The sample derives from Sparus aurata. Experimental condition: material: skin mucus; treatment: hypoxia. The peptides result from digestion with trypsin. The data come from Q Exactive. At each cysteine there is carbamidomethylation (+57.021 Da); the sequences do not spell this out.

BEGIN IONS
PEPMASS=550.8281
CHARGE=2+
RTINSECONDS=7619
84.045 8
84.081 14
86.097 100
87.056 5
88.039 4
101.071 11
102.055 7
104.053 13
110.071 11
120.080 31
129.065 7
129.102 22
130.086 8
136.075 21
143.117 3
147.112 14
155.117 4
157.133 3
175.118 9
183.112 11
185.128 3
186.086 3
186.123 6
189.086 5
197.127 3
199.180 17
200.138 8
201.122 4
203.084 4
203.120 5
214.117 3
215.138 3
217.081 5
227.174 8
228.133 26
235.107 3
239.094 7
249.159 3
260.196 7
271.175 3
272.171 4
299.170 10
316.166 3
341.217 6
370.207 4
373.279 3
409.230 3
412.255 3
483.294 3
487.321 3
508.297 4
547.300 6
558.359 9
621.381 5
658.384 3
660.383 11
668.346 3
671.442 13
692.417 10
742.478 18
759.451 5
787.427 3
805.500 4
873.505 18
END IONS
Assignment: AGVMALANILK [99%]
Modifications: none
Monoisotopic mass: 1099.6424 Da
Precursor mass error: -0.6 ppm
Explained intensity: 59%
From protein: RNA transcription, translation and transport factor protein (RTRAF, A0A671U7G7)
Protein positions: 128-138
Matched peaks: 147.112 y1 +K | 260.196 y2 +L | 373.279 y3 +I | 487.321 y4 +N | 558.359 y5 +A | 671.442 y6 +L | 742.478 y7 +A | 129.065 b2 +AG | 228.133 b3 +V | 129.102 y1-H2O | 130.086 y1-NH3 | 101.071 a2 | 200.138 a3 | 157.133 int AL-CO | 185.128 int AL | 186.086 int AN | 199.180 int IL-CO | 203.084 int MA | 227.174 int IL | 299.170 int LAN | 316.166 int MAL | 341.217 int NIL | 370.207 int ALAN | 412.255 int LANI | 84.081 imm(K-NH3) | 86.097 imm(L/I) | 87.056 imm(N) | 104.053 imm(M)